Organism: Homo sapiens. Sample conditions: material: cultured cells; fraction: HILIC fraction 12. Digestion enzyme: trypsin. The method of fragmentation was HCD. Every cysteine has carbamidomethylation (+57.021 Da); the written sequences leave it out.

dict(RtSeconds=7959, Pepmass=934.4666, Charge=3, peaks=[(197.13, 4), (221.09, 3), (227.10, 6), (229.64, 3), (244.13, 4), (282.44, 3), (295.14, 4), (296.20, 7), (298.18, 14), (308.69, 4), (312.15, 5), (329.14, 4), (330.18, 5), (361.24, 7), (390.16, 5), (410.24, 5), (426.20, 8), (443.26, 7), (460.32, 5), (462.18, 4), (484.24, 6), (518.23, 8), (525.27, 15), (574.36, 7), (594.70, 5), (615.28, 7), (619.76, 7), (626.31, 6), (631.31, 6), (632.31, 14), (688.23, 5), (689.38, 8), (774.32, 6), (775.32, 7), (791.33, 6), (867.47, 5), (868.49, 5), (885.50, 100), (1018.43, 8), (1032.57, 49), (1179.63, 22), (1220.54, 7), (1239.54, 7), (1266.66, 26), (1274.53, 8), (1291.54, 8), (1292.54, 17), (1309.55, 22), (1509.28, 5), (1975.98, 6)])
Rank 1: TTIANMCPEYGAILSFFPVDNVTLK
P(correct): 90%
Modified residues: only the fixed ones | Chemical formula: C127H197N29O38S2 | Calculated monoisotopic mass: 2800.3816 Da | Precursor mass error: -1.3 ppm | Share of listed intensity explained: 81% | Bonds covered: 11 of 24 | Protein match: Iron-responsive element-binding protein 2 (IREB2, P48200) | Observed mass: 2800.378 Da
Matched peaks: int. PV (197.13) | int. YG (221.09) | int. PE (227.10) | int. FF (295.14) | b3-H2O (298.18) | int. PVD (312.15) | int. VDN (329.14) | y3 (361.24) | int. PEY (390.16) | int. PVDN (426.20) | y8^2 (443.26) | y4 (460.32) | b5-NH3 (484.24) | int. PEYGA (518.23) | int. PVDNV (525.27) | y5 (574.36) | b6-NH3 (615.28) | int. PEYGAI (631.31) | b6 (632.31) | y6 (689.38) | b7-H2O (774.32) | b7-NH3 (775.32) | y8-NH3 (868.49) | y8 (885.50) | b9 (1018.43) | y9 (1032.57) | y10 (1179.63) | y11 (1266.66) | b12-H2O (1291.54) | b12-NH3 (1292.54) | b12 (1309.55)